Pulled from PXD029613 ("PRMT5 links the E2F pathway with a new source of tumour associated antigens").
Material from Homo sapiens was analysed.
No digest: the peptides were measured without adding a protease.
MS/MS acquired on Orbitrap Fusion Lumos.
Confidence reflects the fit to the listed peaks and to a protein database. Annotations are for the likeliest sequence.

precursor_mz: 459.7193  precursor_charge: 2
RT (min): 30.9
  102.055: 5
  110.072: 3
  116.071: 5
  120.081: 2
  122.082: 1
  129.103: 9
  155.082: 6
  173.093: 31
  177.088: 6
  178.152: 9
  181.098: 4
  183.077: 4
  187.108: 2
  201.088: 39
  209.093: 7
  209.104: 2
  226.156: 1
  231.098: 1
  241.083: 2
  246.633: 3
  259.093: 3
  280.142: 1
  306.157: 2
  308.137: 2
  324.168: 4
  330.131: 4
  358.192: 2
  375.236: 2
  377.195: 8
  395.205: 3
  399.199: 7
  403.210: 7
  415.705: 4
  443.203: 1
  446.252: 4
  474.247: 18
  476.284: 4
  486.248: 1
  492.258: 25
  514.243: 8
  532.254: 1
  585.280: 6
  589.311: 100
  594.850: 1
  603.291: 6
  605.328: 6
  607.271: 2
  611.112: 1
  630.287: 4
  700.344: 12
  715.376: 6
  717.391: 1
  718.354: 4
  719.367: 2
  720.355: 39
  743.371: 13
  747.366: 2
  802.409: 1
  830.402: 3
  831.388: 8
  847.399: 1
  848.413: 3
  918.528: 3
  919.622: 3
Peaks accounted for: 102.055 = immonium E, 110.072 = immonium H, 116.071 = y1, 173.093 = a2, 183.077 = b2-H2O, 187.108 = y2, 201.088 = b2, 209.104 = internal-AH, 231.098 = internal-EE-CO, 241.083 = internal-EE-H2O, 246.633 = y5^2+, 259.093 = internal-EE, 280.142 = internal-AHA, 306.157 = y3-H2O, 324.168 = y3, 330.131 = b3, 377.195 = y4-H2O, 395.205 = y4, 403.210 = internal-PPAH, 474.247 = internal-PPAHA, 492.258 = y5, 589.311 = y6, 700.344 = y7-H2O, 718.354 = y7, 847.399 = y8
Best hit: AEEPPAHAP
Posterior probability: 99%
Theoretical neutral mass: 917.4243 Da | Mass error: -0.3 ppm | Backbone bonds with an ion: 8 of 8 | Protein match: Recombining binding protein suppressor of hairless (RBPJ, Q06330) | Neutral mass: 917.424 Da